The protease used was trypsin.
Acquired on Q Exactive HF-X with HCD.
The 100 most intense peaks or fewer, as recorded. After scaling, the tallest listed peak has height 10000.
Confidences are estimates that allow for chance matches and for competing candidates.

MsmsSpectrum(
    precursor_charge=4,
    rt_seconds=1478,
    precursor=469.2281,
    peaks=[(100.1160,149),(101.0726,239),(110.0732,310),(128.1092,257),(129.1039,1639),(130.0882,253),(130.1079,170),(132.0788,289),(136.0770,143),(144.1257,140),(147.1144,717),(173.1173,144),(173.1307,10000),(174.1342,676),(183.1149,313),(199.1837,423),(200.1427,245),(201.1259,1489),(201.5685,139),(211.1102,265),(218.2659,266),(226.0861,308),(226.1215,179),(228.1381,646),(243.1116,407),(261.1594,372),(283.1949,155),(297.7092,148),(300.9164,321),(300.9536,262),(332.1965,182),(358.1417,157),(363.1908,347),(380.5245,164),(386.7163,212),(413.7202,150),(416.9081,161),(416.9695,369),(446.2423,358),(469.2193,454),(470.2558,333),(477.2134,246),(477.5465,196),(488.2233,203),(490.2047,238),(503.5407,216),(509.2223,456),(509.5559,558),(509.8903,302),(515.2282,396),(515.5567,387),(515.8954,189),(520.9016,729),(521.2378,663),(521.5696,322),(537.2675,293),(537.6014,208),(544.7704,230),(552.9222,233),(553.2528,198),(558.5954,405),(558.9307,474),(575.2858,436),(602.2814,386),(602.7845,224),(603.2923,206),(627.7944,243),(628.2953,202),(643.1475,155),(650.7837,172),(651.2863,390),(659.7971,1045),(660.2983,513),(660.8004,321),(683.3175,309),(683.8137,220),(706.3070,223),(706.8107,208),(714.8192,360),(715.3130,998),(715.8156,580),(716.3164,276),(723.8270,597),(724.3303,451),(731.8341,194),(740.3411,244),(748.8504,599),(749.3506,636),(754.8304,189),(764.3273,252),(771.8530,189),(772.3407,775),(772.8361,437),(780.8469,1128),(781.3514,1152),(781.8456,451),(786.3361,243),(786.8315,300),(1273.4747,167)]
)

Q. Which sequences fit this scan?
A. {"SLINQDDKTM(ox)HENANK": "very high, 99%"}

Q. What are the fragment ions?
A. 101.0726 imm Q, 110.0732 imm H, 129.1039 y1-H2O, 130.0882 y1-NH3, 130.1079 y1-H2O isotope, 147.1144 y1, 173.1307 a2, 174.1342 a2 isotope, 183.1149 b2-H2O, 200.1427 internal-IN-CO, 201.1259 b2, 228.1381 internal-IN, 243.1116 internal-NQ, 261.1594 y2, 332.1965 y3, 358.1417 internal-NQD, 446.2423 y4, 520.9016 y13+++, 521.2378 y13+++ isotope, 521.5696 y13+++ 2nd isotope, 544.7704 y9++, 558.5954 y14+++, 558.9307 y14+++ isotope, 575.2858 y5, 602.2814 y10++, 602.7845 y10++ isotope, 627.7944 y11-CH4SO++, 628.2953 y11-CH4SO++ isotope, 650.7837 y11-H2O++, 651.2863 y11-NH3++, 659.7971 y11++, 660.2983 y11++ isotope, 660.8004 y11++ 2nd isotope, 714.8192 y12-H2O++, 715.3130 y12-NH3++, 715.8156 y12-NH3++ isotope, 716.3164 y12-NH3++ 2nd isotope, 723.8270 y12++, 724.3303 y12++ isotope, 748.8504 y13-CH4SO++, 749.3506 y13-CH4SO++ isotope, 771.8530 b13++, 772.3407 y13-NH3++, 772.8361 y13-NH3++ isotope, 780.8469 y13++, 781.3514 y13++ isotope